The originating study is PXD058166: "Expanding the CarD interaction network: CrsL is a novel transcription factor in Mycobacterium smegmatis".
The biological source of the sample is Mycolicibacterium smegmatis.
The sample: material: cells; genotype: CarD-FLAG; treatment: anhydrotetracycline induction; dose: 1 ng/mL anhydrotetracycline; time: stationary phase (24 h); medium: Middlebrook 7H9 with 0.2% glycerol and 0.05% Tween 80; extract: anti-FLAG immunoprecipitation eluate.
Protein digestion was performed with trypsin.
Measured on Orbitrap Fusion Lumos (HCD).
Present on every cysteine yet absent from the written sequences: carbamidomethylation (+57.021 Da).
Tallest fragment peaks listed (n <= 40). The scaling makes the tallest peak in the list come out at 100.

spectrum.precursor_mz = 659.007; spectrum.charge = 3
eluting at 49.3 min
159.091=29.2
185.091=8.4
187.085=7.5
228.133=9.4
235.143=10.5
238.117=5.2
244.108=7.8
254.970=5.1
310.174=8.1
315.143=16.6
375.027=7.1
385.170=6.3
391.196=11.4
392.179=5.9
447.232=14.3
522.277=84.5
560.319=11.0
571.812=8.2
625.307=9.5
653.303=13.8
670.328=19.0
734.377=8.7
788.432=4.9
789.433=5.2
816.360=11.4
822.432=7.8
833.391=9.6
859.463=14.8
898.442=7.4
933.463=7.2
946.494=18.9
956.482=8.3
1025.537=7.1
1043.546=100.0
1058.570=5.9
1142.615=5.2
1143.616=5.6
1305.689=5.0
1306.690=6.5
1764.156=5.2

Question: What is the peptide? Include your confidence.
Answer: {"AGWQNIYVPSAEVLHYK": "99%"}

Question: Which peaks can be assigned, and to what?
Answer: imm W at 159.091; PS internal at 185.091; NI internal at 228.133; GW internal at 244.108; y2+ at 310.174; b3+ at 315.143; PSAE internal at 385.170; NIY internal at 391.196; y3+ at 447.232; y9++ at 522.277; y4+ at 560.319; y10++ at 571.812; b6-NH3+ at 653.303; b6+ at 670.328; y6+ at 788.432; b7-NH3+ at 816.360; b7+ at 833.391; y7+ at 859.463; y8+ at 946.494; y9-H2O+ at 1025.537; y9+ at 1043.546; y10+ at 1142.615; y10+ isotope at 1143.616

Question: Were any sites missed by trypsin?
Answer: No.

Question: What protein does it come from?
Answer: dTDP-RHA:A-D-GlcNAc-diphosphoryl polyprenol-A-3-L-rhamnosyl transferase wbbL1 (wbbL1, I7F9K4), residues 216 to 232 (not unique: other genes encoding it, 1).

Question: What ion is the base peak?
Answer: m/z: 1043.546 | Ion: y9+ | Description: the last 9 residues (PSAEVLHYK), charge 1+